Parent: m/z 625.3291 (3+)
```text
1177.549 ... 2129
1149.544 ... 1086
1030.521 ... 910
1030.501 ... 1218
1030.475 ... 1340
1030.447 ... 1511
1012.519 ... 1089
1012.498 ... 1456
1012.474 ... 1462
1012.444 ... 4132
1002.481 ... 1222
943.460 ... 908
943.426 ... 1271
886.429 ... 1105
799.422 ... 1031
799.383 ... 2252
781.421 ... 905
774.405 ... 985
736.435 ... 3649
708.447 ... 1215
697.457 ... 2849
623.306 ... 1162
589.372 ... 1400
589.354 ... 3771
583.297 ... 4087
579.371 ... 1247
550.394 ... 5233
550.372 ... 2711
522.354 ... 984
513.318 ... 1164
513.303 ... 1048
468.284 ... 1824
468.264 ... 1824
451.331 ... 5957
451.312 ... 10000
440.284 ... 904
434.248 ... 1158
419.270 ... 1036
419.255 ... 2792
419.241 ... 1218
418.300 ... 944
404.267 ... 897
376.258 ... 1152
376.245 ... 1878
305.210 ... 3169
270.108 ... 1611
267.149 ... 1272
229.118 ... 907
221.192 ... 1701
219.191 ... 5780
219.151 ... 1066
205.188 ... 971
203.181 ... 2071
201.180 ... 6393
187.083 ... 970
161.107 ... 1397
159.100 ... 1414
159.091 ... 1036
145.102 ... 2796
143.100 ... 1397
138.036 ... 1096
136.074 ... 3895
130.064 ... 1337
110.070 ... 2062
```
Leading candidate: (itraq8)-YDTDSGSFFVK(itraq8)
Confidence in the match: very strong
Monoisotopic mass: 1872.9719 Da
Explained intensity: 33%
Bond coverage: 9 of 10
Annotation:
- 451.312: y1
- 550.394: y2
- 697.457: y3
- 468.284: b1
- 583.297: b2
- 799.383: b4
- 886.429: b5
- 943.426: b6
- 1030.475: b7
- 1177.549: b8
- 1012.444: b7-H2O
- 440.284: a1
- 1002.481: a7
- 1149.544: a8
- 136.074: imm(Y)

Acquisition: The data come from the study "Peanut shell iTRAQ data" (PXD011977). Origin (species): Arachis hypogaea. Experimental condition: run type: fraction series; material: shell; extract: high-pH reversed-phase peptide fraction; itraq channels: mixed treatment conditions. The peptides result from digestion with trypsin. Acquisition instrument: TripleTOF 5600.